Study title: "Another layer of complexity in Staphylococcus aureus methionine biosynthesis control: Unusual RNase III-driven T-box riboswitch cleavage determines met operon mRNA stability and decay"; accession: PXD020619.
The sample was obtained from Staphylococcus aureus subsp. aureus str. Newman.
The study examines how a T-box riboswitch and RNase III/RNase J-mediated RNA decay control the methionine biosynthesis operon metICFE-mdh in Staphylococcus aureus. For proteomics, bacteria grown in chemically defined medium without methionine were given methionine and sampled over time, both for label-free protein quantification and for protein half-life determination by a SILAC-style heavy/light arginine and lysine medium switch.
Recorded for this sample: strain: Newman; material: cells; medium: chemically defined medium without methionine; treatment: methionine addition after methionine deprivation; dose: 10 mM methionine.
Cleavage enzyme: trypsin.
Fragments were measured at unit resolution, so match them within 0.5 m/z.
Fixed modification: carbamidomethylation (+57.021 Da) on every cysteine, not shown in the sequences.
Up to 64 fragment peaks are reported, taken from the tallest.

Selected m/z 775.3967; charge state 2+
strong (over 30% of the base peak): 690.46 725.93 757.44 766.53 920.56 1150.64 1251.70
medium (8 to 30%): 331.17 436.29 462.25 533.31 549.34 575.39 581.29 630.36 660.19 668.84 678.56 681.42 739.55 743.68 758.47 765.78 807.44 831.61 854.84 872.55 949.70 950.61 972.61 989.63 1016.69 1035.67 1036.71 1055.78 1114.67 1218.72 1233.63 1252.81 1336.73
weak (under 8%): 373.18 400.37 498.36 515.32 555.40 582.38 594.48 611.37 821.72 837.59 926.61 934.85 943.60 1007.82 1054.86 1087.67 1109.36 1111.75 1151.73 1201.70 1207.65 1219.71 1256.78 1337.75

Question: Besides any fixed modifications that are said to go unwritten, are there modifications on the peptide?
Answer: No.

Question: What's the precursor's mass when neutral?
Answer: The calculation (m/z − 1.00728) × 2 returns 1548.779 Da.

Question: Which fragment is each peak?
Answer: 400.37 (b4), 436.29 (y3), 498.36 (b5-NH3), 515.32 (b5), 549.34 (y4), 630.36 (b6), 678.56 (y5), 681.42 (y11-H2O(2+)), 690.46 (y11(2+)), 725.93 (y12(2+)), 766.53 (p-H2O(2+)), 807.44 (y6), 872.55 (b8), 920.56 (y7), 1035.67 (y8), 1036.71 (y8 isotope), 1114.67 (b10), 1150.64 (y9), 1151.73 (y9 isotope), 1233.63 (y10-H2O), 1251.70 (y10), 1252.81 (y10 isotope)

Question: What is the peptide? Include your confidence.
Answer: VAKTDDLEELFNR
Est. probability: 99%

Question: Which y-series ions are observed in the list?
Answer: y3, y4, y5, y6, y7, y8, y9, y10, y11 and y12.